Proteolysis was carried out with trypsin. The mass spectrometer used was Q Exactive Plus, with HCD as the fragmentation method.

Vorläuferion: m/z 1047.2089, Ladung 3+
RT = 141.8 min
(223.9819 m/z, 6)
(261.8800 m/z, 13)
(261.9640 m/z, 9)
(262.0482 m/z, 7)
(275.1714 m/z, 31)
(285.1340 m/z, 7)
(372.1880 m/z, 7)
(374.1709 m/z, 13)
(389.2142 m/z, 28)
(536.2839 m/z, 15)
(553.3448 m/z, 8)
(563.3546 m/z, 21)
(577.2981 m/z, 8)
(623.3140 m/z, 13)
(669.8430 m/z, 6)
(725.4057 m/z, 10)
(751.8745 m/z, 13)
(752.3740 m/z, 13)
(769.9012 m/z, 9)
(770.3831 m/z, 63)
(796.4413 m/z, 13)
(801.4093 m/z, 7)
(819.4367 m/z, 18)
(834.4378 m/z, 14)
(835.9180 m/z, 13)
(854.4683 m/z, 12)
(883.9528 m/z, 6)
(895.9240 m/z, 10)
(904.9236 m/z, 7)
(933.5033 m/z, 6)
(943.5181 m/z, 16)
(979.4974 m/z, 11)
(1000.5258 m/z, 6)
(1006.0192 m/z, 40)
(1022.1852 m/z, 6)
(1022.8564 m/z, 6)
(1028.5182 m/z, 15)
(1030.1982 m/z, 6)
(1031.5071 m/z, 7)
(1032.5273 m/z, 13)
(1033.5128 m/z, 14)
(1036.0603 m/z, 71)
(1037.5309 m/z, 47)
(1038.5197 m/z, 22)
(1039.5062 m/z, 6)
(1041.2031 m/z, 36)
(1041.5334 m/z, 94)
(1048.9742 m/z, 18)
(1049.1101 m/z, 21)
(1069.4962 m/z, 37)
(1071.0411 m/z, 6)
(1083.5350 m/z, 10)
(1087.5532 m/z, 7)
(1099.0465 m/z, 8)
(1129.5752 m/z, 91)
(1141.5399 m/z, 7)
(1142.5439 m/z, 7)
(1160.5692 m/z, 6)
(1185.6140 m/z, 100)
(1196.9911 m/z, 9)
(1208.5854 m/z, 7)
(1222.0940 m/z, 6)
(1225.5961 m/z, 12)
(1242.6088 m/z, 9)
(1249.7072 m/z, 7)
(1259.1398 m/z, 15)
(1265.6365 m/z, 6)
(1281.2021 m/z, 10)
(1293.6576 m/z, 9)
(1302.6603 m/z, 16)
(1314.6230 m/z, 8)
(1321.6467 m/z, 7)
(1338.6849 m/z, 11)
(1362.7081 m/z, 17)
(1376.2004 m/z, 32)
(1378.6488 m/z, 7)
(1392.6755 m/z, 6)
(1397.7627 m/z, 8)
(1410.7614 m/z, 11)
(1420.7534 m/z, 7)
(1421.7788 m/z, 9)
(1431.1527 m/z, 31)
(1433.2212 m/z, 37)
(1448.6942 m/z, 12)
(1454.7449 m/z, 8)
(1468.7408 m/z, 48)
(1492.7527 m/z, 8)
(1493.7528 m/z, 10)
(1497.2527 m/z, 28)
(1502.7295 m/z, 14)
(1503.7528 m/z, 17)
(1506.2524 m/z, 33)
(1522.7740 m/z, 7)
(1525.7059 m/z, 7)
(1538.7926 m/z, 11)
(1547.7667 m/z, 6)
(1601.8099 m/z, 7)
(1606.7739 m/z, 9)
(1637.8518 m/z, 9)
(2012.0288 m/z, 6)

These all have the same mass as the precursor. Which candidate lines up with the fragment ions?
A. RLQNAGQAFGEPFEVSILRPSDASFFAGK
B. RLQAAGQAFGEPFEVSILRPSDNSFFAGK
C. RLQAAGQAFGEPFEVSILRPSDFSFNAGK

Option C: RLQAAGQAFGEPFEVSILRPSDFSFNAGK. b and y ions matched to peaks: 5 for A, 27 for B and 33 for C.

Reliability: 99%
Peaks accounted for:
275.1714	y3
389.2142	y4
536.2839	y5
623.3140	y6
770.3831	y7
1069.4962	y10
1225.5961	y11
1338.6849	y12
669.8430	y12++
1538.7926	y14
769.9012	y14++
1637.8518	y15
819.4367	y15++
883.9528	y16++
1006.0192	y18++
1099.0465	y20++
725.4057	b7
796.4413	b8
943.5181	b9
1000.5258	b10
1129.5752	b11
1502.7295	b14
751.8745	b14++
1601.8099	b15
801.4093	b15++
1036.0603	b19++
1185.6140	b22++
1259.1398	b23++
1302.6603	b24++
1376.2004	b25++
1433.2212	b26++
1468.7408	b27++
1497.2527	b28++
372.1880	y4-NH3
752.3740	y7-H2O
1321.6467	y12-NH3
835.9180	b16-H2O++
1293.6576	b24-H2O++
1041.2031	prec-H2O+++
1041.5334	prec-NH3+++
374.1709	internal EPF